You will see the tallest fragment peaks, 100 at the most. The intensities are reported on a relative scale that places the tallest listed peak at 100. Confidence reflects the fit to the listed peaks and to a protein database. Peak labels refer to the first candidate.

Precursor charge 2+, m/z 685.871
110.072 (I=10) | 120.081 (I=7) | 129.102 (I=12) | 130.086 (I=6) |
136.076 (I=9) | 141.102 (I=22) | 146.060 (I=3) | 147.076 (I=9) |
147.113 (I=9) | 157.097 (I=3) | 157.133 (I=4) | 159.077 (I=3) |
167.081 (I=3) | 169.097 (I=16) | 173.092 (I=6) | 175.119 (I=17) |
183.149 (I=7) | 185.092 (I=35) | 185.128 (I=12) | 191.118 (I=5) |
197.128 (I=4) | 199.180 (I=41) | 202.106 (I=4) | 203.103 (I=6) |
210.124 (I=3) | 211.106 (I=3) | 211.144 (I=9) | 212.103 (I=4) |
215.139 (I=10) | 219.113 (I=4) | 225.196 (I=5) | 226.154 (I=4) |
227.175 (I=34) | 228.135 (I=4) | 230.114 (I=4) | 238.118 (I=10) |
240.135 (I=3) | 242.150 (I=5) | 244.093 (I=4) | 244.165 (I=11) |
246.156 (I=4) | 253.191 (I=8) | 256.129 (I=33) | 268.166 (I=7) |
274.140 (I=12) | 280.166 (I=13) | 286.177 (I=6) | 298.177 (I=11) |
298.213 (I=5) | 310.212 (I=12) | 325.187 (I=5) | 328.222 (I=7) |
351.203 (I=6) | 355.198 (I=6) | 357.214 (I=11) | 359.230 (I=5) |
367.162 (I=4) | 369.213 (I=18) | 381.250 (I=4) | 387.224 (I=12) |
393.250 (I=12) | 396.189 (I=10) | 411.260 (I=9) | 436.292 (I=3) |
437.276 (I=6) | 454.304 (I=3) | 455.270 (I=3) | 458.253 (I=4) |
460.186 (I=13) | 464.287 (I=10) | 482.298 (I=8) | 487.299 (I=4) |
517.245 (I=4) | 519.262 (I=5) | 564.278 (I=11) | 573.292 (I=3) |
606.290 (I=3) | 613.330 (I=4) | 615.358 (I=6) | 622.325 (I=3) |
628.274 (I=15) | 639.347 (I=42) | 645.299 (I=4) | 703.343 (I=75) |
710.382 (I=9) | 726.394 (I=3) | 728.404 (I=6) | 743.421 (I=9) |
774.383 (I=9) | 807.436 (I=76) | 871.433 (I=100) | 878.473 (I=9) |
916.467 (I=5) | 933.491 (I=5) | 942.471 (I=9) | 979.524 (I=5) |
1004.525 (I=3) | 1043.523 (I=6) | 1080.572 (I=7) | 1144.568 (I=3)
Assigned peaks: 147.11 [y1 +K] | 244.17 [y2 +P] | 519.26 [y4 +M[+15.9949]Q] | 606.29 [y5 +S] | 703.34 [y6 +P] | 774.38 [y7 +A] | 871.43 [y8 +P] | 942.47 [y9 +A] | 1043.52 [y10 +T] | 1144.57 [y11 +T] | 227.18 [b2 +LL] | 328.22 [b3 +T] | 129.10 [y1-H2O] | 130.09 [y1-NH3] | 226.15 [y2-H2O] | 355.20 [y3-NH3] | 639.35 [y6-CH4SO] | 710.38 [y7-CH4SO] | 807.44 [y8-CH4SO] | 878.47 [y9-CH4SO] | 979.52 [y10-CH4SO] | 1080.57 [y11-CH4SO] | 564.28 [y11-NH3++] | 310.21 [b3-H2O] | 411.26 [b4-H2O] | 482.30 [b5-H2O] | 199.18 [a2] | 238.12 [int APS-H2O] | 240.14 [int APA] | 256.13 [int APS] | 274.14 [int TTA] | 387.22 [int LTTA] | 460.19 [int PSM[+15.9949]Q] | 628.27 [int PAPSM[+15.9949]Q]
Potential peptides:
1. LLTTAPAPSM[+15.9949]QPK (99%)
Chemical formula: C60H103N15O19S; Calculated mass: 1369.7275 Da; Matched intensity: 58%; Bonds covered: 10 of 12; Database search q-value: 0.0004; Stretches of unproven order: M10-Q11

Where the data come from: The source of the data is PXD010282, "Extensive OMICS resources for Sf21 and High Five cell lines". Species listed for the study: Spodoptera frugiperda and Trichoplusia ni. Experimental condition: strain: Sf21; material: cells; extract: tryptic peptides, high pH reversed-phase prefractionated; method: MaxQuant Andromeda peak list, HCD FTMS. Digestion of the proteins employed trypsin. These are deconvoluted peaks, so an ion of higher charge, the precursor included, can appear at its 1+ m/z.